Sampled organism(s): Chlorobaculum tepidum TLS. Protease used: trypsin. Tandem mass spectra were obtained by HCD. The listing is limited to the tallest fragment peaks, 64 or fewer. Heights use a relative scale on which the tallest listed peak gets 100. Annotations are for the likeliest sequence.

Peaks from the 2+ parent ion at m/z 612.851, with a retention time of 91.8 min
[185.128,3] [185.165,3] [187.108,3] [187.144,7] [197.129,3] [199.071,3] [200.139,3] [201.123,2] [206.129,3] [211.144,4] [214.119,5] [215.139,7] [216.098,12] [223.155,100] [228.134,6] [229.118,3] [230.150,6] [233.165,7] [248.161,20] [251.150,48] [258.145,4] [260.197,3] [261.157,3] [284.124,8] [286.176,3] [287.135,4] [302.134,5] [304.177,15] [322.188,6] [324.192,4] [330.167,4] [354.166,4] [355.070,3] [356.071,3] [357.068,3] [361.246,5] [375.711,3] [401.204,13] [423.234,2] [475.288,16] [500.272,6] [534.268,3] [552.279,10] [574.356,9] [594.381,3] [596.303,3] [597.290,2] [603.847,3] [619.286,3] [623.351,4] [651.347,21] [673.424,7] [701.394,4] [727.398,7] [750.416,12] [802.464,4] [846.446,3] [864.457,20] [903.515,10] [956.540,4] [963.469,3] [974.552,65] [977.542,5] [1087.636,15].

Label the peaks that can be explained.
| m/z | ion |
|---|---|
| 248.161 | y(2) +TK |
| 361.246 | y(3) +I |
| 475.288 | y(4) +N |
| 574.356 | y(5) +V |
| 673.424 | y(6) +V |
| 802.464 | y(7) +E |
| 903.515 | y(8) +T |
| 974.552 | y(9) +A |
| 1087.636 | y(10) +I |
| 251.150 | b(2) +HI |
| 322.188 | b(3) +A |
| 423.234 | b(4) +T |
| 552.279 | b(5) +E |
| 651.347 | b(6) +V |
| 750.416 | b(7) +V |
| 375.711 | b(7)^2 |
| 864.457 | b(8) +N |
| 977.542 | b(9) +I |
| 230.150 | y(2)-18 |
| 956.540 | y(9)-18 |
| 304.177 | b(3)-18 |
| 534.268 | b(5)-18 |
| 846.446 | b(8)-18 |
| 223.155 | a(2) |
| 623.351 | a(6) |
| 603.847 | parent-18^2 |
| 185.128 | int(IA) |
| 187.144 | int(IT-28) |
| 197.129 | int(IT-18) |
| 200.139 | int(NI-28) |
| 201.123 | int(EV-28) |
| 214.119 | int(VN) |
| 215.139 | int(IT) |
| 228.134 | int(NI) |
| 229.118 | int(EV) |
| 284.124 | int(ATE-18) |
| 286.176 | int(IAT) |
| 302.134 | int(ATE) |
| 330.167 | int(TEV) |
| 401.204 | int(ATEV) |

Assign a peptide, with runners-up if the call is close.
  HIATEVVNITK (prob. 99%)

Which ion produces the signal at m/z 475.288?
Assignment for m/z 475.288: y(4), i.e. the last 4 residues (NITK), charge 1+.

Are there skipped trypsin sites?
Zero.